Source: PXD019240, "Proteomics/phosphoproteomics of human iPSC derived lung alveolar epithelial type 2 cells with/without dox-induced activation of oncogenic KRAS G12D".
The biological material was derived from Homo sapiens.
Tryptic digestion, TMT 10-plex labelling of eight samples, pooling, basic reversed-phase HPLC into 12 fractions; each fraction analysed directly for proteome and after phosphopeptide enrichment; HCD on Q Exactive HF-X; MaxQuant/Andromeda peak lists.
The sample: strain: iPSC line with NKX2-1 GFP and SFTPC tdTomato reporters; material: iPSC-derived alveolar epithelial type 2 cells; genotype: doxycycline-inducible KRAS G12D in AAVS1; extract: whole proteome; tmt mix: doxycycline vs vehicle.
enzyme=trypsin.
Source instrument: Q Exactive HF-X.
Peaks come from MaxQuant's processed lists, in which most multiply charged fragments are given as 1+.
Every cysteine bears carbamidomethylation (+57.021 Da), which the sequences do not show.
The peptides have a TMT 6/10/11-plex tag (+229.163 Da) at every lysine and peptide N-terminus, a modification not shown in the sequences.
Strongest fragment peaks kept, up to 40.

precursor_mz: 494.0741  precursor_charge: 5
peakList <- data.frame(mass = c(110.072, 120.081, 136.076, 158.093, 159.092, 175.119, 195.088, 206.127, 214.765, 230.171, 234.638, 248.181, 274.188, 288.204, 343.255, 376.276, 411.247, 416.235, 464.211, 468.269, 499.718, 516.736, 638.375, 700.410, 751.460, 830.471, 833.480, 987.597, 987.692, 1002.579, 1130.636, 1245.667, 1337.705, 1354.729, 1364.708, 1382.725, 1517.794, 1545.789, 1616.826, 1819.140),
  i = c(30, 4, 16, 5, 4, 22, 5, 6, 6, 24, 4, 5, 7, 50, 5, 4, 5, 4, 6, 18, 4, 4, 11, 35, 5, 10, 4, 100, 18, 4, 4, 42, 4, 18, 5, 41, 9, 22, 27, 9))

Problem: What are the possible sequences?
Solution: {"DWKNQDHYAVLGLGHVR": "99%"}

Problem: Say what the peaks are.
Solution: 175.119 [y1 +R] | 274.188 [y2 +V] | 411.247 [y3 +H] | 206.127 [y3²⁺] | 468.269 [y4 +G] | 234.638 [y4²⁺] | 638.375 [y6 +GL] | 751.460 [y7 +L] | 1002.579 [b4] | 1130.636 [b5 +Q] | 1245.667 [b6 +D] | 1382.725 [b7 +H] | 1545.789 [b8 +Y] | 1616.826 [b9 +A] | 158.093 [y1-NH3] | 1364.708 [b7-H2O] | 1354.729 [a7] | 1517.794 [a8] | 195.088 [GH internal] | 110.072 [Imm-H] | 136.076 [Imm-Y] | 159.092 [Imm-W] | 230.171 [tag ion]

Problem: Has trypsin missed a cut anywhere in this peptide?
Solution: Missed cleavages: 1; C-terminal to K3.